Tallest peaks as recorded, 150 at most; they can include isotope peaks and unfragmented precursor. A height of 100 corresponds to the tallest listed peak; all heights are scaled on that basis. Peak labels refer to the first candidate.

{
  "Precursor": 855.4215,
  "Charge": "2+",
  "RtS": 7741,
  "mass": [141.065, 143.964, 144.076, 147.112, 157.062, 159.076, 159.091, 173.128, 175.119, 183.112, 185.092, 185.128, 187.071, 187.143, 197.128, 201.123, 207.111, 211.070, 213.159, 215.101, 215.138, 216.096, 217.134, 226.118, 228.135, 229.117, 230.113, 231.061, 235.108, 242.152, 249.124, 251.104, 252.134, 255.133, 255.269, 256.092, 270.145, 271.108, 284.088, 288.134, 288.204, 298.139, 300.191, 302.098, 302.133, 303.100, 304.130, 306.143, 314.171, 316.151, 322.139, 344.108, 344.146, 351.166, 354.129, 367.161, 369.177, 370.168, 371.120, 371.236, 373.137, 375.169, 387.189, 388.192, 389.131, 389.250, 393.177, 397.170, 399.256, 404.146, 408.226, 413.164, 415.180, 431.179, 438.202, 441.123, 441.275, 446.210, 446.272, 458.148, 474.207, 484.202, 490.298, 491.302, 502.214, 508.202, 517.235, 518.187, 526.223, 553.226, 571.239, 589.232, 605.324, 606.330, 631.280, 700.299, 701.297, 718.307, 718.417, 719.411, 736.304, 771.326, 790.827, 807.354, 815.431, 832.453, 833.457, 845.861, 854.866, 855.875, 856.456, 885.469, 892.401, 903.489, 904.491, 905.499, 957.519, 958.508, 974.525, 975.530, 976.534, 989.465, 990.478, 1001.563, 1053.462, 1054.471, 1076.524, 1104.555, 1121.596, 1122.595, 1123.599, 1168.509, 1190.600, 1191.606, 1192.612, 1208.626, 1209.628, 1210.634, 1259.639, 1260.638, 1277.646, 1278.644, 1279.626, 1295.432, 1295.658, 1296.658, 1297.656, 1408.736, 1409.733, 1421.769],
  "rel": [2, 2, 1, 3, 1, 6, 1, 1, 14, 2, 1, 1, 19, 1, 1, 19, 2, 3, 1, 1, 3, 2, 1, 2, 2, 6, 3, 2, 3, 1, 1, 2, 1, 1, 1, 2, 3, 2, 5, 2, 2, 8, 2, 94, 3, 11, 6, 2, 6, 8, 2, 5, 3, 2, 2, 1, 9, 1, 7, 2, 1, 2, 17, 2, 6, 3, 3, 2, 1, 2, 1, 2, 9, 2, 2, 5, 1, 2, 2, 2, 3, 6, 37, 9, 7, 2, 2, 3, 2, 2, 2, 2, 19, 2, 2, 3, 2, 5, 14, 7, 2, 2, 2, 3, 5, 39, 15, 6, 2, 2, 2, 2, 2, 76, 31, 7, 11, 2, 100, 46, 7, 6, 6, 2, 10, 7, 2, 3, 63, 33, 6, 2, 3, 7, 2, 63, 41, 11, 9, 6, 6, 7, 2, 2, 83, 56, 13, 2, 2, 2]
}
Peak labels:
y1: 175.119
y2: 288.204
y3: 389.250
y4: 490.298
y5: 605.324
y7: 832.453
y8: 903.489
y9: 974.525
y10: 1121.596
y11: 1208.626
y12: 1295.658
y13: 1408.736
b2: 187.071
b3: 302.098
b4: 415.180
b5: 502.214
b8: 807.354
y3-H2O: 371.236
y7-NH3: 815.431
y11-NH3: 1191.606
y12-H2O: 1277.646
b3-H2O: 284.088
b4-H2O: 397.170
b5-H2O: 484.202
b6-H2O: 571.239
b7-H2O: 718.307
a2: 159.076
a4: 387.189
internal LS-CO: 173.128
internal LS-H2O: 183.112
internal TL-CO: 187.143
internal TL-H2O: 197.128
internal LS: 201.123
internal SF-CO: 207.111
internal TL: 215.138
internal NL: 228.135
internal DL: 229.117
internal DD: 231.061
internal SF: 235.108
internal SFA-H2O: 288.134
internal DLS-H2O: 298.139
internal SSF-H2O: 304.130
internal SFA: 306.143
internal DLS: 316.151
internal SSF: 322.139
internal DDL: 344.146
internal SSFA: 393.177
internal DDLS: 431.179
b3 M+1: 303.100
a4 M+1: 388.192
y4 M+1: 491.302
y5 M+1: 606.330
y7 M+1: 833.457
y8 M+1: 904.491
y8 M+2: 905.499
y9 M+1: 975.530
y9 M+2: 976.534
y10 M+1: 1122.595
y10 M+2: 1123.599
y11-NH3 M+1: 1192.612
y11 M+1: 1209.628
y11 M+2: 1210.634
y12-H2O M+1: 1278.644
y12 M+1: 1296.658
y12 M+2: 1297.656
y13 M+1: 1409.733
Assignment: ADDLSSFAANLDTTLR (secure)
PTMs: none
Chemical formula: C72H116N20O28
Theoretical neutral mass: 1708.8268 Da
Precursor error: +1.0 ppm
Intensity explained: 81%
Bond coverage: 13 of 15
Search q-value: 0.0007
Protein: Protein glutaminase domain-containing protein (Bd2842, Q6MJD7)
Taxon: Bdellovibrio bacteriovorus
Measured neutral mass: 1708.828 Da
Residues the ladder does not order: A1-D2, N10-L11

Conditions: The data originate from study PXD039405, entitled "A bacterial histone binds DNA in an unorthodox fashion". Sample details: organism: Bdellovibrio bacteriovorus; material: cells; extract: whole cell extract; method: Q Exactive, HCD, 120 min gradient. The protease used was trypsin. Fragmentation by HCD.